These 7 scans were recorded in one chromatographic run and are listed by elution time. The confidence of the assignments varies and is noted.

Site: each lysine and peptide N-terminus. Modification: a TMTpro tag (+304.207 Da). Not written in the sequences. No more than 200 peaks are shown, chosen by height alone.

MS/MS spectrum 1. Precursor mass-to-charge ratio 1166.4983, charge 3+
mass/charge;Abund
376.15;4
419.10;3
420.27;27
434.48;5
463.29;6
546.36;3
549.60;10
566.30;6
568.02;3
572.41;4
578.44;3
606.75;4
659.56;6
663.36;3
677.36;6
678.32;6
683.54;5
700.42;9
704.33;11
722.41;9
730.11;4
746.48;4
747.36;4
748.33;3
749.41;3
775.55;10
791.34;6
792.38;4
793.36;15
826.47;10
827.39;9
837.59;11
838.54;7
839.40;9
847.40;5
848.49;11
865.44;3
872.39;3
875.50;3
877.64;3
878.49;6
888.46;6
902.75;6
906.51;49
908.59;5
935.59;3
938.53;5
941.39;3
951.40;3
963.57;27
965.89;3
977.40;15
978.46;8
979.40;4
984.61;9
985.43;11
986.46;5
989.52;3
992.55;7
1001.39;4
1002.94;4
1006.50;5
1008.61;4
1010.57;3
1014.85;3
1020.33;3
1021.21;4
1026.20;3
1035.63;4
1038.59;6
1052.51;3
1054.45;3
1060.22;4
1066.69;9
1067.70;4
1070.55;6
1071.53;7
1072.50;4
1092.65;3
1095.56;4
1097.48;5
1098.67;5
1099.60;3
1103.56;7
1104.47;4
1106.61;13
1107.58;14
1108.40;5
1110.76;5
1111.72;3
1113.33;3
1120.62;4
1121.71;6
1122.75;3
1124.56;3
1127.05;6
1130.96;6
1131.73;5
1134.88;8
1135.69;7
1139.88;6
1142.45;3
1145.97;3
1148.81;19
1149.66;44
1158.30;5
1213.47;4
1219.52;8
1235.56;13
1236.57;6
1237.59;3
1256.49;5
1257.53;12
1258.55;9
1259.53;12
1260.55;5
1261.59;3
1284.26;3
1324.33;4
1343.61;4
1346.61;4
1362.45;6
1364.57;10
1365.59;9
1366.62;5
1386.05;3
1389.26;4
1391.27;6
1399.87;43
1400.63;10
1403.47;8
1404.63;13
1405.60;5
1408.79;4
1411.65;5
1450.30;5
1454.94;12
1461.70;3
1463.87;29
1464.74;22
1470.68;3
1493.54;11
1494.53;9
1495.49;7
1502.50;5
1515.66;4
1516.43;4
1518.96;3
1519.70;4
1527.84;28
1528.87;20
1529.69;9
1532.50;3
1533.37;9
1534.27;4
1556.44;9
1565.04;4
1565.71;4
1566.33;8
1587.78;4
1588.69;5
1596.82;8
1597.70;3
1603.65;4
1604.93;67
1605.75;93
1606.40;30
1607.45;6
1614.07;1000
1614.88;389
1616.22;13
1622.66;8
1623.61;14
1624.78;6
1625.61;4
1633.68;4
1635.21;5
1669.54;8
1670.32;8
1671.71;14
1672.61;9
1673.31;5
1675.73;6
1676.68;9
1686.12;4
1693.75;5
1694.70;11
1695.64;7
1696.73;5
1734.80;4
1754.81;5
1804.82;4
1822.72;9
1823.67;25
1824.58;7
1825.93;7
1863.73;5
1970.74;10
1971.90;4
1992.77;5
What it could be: no reliable match

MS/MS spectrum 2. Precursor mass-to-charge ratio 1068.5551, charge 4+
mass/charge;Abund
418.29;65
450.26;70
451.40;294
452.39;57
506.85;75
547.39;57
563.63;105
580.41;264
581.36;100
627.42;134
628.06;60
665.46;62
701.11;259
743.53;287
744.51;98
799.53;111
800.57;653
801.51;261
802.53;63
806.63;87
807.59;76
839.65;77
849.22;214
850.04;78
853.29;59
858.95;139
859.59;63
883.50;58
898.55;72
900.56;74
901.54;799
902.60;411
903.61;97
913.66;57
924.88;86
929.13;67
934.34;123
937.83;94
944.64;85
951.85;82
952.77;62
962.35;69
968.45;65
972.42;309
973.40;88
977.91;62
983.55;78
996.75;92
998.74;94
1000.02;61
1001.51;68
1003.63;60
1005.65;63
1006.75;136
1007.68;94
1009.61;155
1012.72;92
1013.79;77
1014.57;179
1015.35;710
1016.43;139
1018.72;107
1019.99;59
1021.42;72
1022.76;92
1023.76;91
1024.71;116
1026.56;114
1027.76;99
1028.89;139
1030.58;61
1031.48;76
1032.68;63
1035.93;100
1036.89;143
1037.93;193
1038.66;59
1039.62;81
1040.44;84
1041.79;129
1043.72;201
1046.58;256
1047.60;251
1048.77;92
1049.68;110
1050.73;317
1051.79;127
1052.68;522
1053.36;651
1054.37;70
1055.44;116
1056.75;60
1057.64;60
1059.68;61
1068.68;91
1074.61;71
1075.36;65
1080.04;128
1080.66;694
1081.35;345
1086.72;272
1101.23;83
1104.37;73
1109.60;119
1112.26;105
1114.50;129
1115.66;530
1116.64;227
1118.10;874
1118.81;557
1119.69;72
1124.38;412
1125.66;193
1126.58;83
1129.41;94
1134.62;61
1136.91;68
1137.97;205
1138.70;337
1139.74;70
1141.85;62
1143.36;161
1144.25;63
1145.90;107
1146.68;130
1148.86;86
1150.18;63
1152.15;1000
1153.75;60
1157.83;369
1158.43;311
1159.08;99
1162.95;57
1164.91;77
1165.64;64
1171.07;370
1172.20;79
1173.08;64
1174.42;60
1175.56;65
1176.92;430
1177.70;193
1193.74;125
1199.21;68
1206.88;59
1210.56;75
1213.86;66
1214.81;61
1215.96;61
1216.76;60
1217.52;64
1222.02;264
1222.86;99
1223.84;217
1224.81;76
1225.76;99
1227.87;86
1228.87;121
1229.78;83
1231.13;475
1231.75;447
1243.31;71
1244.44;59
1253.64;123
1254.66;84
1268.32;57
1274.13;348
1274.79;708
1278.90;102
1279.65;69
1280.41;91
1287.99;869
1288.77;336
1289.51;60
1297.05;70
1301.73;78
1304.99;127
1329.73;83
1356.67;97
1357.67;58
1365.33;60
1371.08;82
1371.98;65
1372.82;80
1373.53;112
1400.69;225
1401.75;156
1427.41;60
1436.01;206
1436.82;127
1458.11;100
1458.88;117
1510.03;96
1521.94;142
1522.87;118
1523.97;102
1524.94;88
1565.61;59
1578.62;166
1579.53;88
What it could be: {"LEHDVNIQFPDKDDGNQPQDQITITGYEK isolated at M+1": "very low", "LEHDVNIQFPDKDDGN[+0.9840]QPQDQITITGYEK": "very low", "LEHDVNIQFPDKDDGNQ[+0.9840]PQDQITITGYEK": "very low", "LEHDVNIQFPDKDDGNQPQ[+0.9840]DQITITGYEK": "very low"}
Peak labels, taking the likeliest candidate: 451.40 y1 | 580.41 y2 | 743.53 y3 | 800.57 y4 | 901.54 y5 | 1014.57 y6 | 1115.66 y7 | 1228.87 y8 | 1356.67 y9 | 998.74 y15++ | 1329.73 y18++ | 1436.01 y20++ | 418.29 b1 | 547.39 b2 | 799.53 b4 | 898.55 b5 | 1012.72 b6 | 1125.66 b7 | 1253.64 b8 | 627.42 b8++ | 701.11 b9++ | 1080.66 b13++ | 1223.84 b16++ | 1287.99 b17++ | 1458.11 b20++ | 972.42 b20+++ | 1521.94 b21++ | 1578.62 b22++ | 1052.68 b22+++ | 1176.92 b26+++ | 1231.13 b27+++ | 1274.13 b28+++ | 883.50 y5-H2O | 1157.83 b25+++ or b15-H2O++ | 452.39 y1 13C | 581.36 y2 13C | 744.51 y3 13C | 801.51 y4 13C | 902.60 y5 13C | 1116.64 y7 13C | 1126.58 b7 13C | 1229.78 y8 13C | 1254.66 b8 13C | 1357.67 y9 13C

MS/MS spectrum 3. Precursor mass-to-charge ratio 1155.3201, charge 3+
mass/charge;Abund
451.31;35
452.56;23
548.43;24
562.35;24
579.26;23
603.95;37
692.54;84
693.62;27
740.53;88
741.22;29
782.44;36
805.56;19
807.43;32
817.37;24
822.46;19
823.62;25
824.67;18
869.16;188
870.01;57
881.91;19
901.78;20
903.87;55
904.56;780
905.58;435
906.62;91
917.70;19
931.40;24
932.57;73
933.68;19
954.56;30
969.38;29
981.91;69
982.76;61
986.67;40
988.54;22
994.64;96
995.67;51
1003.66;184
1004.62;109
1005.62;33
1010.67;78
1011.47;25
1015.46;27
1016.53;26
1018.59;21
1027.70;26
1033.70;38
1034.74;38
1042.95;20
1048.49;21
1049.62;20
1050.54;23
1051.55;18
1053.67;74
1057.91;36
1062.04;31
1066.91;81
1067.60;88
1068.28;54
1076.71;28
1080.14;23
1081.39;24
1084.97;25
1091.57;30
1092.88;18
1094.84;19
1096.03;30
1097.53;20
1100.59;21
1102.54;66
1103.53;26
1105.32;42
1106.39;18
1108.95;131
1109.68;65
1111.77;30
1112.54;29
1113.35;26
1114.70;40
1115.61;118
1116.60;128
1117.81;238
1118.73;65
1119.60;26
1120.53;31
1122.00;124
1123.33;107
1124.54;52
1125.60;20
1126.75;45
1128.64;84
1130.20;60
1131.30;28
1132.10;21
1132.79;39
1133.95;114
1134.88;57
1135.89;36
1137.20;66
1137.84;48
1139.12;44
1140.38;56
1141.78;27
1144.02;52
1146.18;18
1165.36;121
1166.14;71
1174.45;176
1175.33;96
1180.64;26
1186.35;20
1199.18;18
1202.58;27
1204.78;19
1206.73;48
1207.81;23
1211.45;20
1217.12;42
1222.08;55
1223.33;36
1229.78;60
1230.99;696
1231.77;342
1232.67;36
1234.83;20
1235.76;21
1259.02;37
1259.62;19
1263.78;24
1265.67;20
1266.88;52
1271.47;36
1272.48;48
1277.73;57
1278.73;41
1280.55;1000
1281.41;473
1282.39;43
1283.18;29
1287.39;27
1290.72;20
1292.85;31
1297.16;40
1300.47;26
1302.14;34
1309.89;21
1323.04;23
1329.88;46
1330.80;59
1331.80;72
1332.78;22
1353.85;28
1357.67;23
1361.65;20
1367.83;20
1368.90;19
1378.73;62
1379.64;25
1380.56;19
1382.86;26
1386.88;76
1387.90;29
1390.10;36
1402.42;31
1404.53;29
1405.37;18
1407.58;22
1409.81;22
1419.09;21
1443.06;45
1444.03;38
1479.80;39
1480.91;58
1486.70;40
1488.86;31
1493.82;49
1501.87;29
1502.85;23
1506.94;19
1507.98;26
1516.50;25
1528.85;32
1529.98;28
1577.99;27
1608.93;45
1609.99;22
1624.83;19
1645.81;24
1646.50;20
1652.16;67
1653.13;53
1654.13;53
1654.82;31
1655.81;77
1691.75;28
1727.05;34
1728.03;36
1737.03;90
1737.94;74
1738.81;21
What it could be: {"TGVKPDASDQEPEGLTLLVPDIQK isolated at M+1": "low", "TGVKPDASDQ[+0.9840]EPEGLTLLVPDIQK": "very low"}
Peak labels, taking the likeliest candidate: 451.31 y1 | 692.54 y3 | 904.56 y5 | 1003.66 y6 | 1116.60 y7 | 1229.78 y8 | 1330.80 y9 | 1727.05 y13 | 994.64 b4 | 1206.73 b6 | 1277.73 b7 | 1479.80 b9 | 740.53 b9++ | 1737.03 b11 | 869.16 b11++ | 1066.91 b15++ | 1117.81 b16++ | 1174.45 b17++ | 1230.99 b18++ | 1280.55 b19++ | 1165.36 b17-H2O++ | 1108.95 b16-H2O++ or b16-NH3++ | 693.62 y3 13C | 905.58 y5 13C | 995.67 b4 13C | 1004.62 y6 13C | 1207.81 b6 13C | 1278.73 b7 13C | 1728.03 y13 13C | 1737.94 b11 13C

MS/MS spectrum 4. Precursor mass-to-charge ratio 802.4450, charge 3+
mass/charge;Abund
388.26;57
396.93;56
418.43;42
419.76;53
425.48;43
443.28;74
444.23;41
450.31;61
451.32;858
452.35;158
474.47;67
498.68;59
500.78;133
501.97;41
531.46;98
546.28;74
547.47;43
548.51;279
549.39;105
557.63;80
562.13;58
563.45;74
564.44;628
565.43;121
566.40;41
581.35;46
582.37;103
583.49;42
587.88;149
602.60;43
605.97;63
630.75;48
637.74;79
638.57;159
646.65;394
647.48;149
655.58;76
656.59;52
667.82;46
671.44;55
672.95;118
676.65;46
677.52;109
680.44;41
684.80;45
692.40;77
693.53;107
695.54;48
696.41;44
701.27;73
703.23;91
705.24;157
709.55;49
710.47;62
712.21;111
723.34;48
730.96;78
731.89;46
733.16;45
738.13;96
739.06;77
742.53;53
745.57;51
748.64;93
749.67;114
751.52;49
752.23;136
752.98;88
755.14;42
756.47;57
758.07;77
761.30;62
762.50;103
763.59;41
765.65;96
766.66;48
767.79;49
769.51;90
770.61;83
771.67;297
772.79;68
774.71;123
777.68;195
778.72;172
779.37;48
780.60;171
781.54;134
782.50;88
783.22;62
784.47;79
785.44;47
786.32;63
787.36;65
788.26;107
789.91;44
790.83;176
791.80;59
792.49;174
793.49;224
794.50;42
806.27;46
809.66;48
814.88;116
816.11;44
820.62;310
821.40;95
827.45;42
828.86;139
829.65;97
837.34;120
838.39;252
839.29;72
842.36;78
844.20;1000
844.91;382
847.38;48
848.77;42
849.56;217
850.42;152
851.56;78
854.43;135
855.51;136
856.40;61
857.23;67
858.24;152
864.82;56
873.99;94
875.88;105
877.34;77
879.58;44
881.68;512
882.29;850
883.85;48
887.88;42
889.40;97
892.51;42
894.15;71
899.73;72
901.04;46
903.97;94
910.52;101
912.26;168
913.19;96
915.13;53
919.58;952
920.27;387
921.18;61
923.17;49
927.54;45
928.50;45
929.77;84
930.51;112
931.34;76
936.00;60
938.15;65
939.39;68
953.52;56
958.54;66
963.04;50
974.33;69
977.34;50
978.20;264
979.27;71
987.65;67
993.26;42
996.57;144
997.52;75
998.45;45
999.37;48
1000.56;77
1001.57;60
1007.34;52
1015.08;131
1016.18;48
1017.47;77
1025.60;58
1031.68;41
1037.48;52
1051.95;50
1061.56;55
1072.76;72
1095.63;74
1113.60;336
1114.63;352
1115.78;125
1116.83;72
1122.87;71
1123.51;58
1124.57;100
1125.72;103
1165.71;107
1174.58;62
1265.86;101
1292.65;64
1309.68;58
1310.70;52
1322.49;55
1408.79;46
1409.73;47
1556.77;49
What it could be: {"EFQQYLPVVM[+15.9949]GPLMK isolated at M+1": "moderate", "EFQQ[+0.9840]YLPVVM[+15.9949]GPLMK": "very low", "EFQ[+0.9840]QYLPVVM[+15.9949]GPLMK": "very low"}
Peak labels, taking the likeliest candidate: 451.32 y1 | 582.37 y2 | 695.54 y3 | 792.49 y4 | 849.56 y5 | 996.57 y6 | 548.51 y7++ | 646.65 y9++ | 703.23 y10++ | 581.35 b2 | 837.34 b4 | 1000.56 b5 | 1113.60 b6 | 1309.68 b8 | 1408.79 b9 | 705.24 b9++ | 855.51 b12++ | 912.26 b13++ | 564.44 y2-H2O | 677.52 y3-H2O | 452.35 y1 13C | 565.43 y2-H2O 13C | 583.49 y2 13C | 850.42 y5 13C | 997.52 y6 13C | 1001.57 b5 13C | 1310.70 b8 13C | 1409.73 b9 13C

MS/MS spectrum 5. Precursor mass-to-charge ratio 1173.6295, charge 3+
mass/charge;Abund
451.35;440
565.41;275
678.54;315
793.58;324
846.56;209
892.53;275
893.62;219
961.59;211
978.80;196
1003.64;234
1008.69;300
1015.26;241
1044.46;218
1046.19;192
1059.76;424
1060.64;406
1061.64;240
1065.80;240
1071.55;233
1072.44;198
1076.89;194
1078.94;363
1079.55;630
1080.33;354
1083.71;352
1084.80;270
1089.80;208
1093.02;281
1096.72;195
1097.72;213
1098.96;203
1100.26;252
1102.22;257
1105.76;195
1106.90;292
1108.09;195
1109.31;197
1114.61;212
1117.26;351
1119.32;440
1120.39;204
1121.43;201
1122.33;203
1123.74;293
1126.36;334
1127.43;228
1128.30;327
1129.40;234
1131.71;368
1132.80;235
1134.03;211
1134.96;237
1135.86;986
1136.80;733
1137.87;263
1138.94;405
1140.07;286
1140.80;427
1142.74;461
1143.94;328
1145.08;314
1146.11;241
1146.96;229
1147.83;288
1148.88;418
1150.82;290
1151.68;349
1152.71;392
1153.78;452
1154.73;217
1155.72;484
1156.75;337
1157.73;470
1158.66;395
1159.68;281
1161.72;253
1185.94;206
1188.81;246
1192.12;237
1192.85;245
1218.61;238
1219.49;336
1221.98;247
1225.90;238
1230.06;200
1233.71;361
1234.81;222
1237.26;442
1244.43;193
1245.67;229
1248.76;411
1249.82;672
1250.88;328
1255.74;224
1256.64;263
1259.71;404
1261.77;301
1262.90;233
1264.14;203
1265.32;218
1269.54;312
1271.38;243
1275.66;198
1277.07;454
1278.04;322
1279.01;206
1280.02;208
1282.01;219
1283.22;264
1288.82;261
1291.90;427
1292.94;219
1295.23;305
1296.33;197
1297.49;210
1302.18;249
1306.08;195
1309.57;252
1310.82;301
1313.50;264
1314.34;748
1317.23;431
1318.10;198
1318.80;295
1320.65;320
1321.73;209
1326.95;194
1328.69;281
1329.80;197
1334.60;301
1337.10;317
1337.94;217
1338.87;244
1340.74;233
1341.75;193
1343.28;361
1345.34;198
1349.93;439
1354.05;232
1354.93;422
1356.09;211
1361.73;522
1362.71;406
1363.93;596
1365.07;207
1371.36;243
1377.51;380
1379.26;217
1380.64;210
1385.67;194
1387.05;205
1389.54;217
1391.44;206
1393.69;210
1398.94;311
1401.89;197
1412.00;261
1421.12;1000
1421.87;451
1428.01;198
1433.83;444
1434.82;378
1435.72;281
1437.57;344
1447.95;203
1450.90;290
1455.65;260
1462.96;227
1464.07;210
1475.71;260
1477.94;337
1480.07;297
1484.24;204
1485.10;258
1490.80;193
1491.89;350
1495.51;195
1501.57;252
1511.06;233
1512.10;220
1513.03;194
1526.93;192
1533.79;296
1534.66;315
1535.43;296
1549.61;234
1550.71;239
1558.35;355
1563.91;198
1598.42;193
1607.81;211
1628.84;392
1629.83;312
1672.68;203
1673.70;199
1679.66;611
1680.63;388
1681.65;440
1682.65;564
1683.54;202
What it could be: {"VLESINVQMDENTLHEILN[+0.9840]EVDLNK": "moderate"}
Peak labels: 451.35 y1 | 565.41 y2 | 678.54 y3 | 793.58 y4 | 892.53 y5 | 1249.82 y8 | 1491.89 y10 | 1628.84 y11 | 1437.57 y22++ | 1558.35 y24++ | 846.56 b5 | 1059.76 b7 | 1318.80 b9 | 1433.83 b10 | 1135.86 b17++ | 1314.34 b20++ | 1363.93 b21++ | 1477.94 b23++ | 1250.88 y8 13C | 1434.82 b10 13C | 1629.83 y11 13C

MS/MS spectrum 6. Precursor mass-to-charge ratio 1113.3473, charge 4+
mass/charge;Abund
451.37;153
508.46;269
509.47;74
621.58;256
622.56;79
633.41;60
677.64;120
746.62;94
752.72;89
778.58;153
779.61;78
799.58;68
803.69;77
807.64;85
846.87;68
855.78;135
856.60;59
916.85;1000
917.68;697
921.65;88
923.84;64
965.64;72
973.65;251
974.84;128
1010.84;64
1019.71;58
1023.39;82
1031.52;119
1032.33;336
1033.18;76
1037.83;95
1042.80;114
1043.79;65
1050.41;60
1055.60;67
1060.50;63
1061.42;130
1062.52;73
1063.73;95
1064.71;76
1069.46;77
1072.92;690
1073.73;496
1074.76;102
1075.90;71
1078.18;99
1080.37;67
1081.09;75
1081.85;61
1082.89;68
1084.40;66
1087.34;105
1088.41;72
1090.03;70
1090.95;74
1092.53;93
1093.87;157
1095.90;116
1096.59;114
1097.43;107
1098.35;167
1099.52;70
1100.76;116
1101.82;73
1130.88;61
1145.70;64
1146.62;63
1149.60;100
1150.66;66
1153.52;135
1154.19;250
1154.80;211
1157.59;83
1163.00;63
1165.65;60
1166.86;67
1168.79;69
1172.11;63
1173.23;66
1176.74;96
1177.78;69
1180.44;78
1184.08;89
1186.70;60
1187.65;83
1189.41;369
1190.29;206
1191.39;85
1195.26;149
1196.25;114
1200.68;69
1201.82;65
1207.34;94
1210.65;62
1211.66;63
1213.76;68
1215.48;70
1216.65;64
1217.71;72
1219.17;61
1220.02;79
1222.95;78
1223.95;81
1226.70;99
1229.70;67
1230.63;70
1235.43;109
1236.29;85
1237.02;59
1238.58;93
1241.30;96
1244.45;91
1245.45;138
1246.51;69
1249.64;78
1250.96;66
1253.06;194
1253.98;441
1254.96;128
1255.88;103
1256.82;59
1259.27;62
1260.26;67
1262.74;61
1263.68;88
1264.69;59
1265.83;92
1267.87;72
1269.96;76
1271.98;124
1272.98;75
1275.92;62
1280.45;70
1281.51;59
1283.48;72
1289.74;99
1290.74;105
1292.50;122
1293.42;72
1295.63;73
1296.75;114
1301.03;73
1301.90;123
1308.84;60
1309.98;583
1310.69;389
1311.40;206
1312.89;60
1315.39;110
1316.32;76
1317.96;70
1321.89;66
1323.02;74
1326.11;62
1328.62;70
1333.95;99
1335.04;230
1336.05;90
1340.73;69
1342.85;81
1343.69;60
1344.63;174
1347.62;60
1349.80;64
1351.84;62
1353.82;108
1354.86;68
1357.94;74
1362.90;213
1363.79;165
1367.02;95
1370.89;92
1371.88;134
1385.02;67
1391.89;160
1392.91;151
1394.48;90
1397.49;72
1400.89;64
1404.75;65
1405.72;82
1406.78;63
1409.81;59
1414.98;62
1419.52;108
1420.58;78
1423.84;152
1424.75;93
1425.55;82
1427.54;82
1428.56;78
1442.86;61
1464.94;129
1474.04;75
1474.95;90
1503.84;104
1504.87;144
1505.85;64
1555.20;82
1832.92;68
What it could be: {"MIQTPDADLDVTN[+0.9840]IIQADEPTTLTTNALDLNSVLGK": "moderate", "MIQTPDADLDVTNIIQADEPTTLTTNALDLNSVLGK isolated at M+1": "very low"}
Peak labels, taking the likeliest candidate: 451.37 y1 | 508.46 y2 | 621.58 y3 | 807.64 y5 | 921.65 y6 | 1149.60 y8 | 1333.95 y10 | 1096.59 y18++ | 1189.41 y20++ | 1309.98 y22++ | 1423.84 y24++ | 677.64 b3 | 778.58 b4 | 1176.74 b8 | 1289.74 b9 | 1404.75 b10 | 1503.84 b11 | 1832.92 b14 | 1195.26 b19++ | 973.65 b6-NH3 or b15++ | 509.47 y2 13C | 622.56 y3 13C | 779.61 b4 13C | 1150.66 y8 13C | 1177.78 b8 13C

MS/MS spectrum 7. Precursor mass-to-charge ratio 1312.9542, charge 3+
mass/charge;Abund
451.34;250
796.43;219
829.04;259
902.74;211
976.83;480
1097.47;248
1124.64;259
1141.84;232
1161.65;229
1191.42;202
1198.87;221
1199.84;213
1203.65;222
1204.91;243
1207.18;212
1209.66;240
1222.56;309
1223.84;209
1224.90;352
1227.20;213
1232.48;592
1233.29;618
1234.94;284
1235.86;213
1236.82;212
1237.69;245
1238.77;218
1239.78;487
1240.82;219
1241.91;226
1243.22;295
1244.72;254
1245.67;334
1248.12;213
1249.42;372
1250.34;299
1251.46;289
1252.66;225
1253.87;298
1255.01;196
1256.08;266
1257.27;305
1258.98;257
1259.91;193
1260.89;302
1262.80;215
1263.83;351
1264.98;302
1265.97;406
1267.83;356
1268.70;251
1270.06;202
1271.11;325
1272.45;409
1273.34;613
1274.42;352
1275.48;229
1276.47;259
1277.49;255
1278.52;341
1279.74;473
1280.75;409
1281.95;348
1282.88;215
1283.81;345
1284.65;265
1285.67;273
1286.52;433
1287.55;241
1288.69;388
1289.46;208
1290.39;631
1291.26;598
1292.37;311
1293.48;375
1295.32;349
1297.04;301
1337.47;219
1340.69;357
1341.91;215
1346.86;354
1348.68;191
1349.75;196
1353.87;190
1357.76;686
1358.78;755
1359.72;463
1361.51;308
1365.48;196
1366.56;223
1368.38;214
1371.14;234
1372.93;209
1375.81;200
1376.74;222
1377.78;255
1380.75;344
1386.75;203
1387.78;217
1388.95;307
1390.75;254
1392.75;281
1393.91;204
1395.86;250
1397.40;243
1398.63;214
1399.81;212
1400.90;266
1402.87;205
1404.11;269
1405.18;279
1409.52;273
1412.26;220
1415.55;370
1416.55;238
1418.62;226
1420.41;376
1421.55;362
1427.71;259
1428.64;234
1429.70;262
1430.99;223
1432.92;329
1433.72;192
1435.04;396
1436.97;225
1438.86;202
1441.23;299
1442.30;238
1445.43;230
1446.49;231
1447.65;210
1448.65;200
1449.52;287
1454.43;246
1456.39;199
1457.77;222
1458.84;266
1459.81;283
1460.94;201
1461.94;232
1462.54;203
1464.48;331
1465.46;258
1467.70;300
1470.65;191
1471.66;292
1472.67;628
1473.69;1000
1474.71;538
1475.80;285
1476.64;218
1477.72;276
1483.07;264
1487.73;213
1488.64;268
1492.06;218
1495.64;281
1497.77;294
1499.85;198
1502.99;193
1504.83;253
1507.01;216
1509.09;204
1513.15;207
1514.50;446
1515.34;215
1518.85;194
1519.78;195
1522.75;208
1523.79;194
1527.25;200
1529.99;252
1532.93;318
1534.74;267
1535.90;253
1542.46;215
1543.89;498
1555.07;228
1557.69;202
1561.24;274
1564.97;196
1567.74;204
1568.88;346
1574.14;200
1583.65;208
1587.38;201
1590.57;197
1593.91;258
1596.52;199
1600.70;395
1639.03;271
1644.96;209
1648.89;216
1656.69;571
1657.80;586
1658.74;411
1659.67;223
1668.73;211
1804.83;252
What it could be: {"AEGYWADFIDPSSGLAFFGPYTN[+0.9840]NTLFETDER isolated at M+1": "low", "AEGYWADFIDPSSGLAFFGPYTNN[+0.9840]TLFETDER isolated at M+1": "very low"}
Peak labels, taking the likeliest candidate: 796.43 y6 | 1124.64 y9 | 1239.78 y10 | 1340.69 y11 | 1600.70 y13 | 1804.83 y15 | 976.83 y16++ | 1232.48 y22++ | 1290.39 y23++ | 1346.86 y24++ | 1420.41 y25++ | 1477.72 y26++ | 1244.72 b8 | 1357.76 b9 | 1472.67 b10 | 1656.69 b12 | 1514.50 b25++ | 1097.47 b7 or y19++ | 1240.82 y10 13C

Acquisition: The sample was taken from Homo sapiens. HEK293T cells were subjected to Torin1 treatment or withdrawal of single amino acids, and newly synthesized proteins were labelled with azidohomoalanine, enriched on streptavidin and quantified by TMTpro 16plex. Conditions of this sample: strain: HEK293T; material: cultured cells; extract: AHA-labelled newly synthesized proteins, streptavidin enrichment. The sample was digested using trypsin. The measurements used Orbitrap Fusion Lumos as the mass spectrometer and CID for fragmentation. Low-resolution MS/MS; allow 0.5 m/z on fragment masses.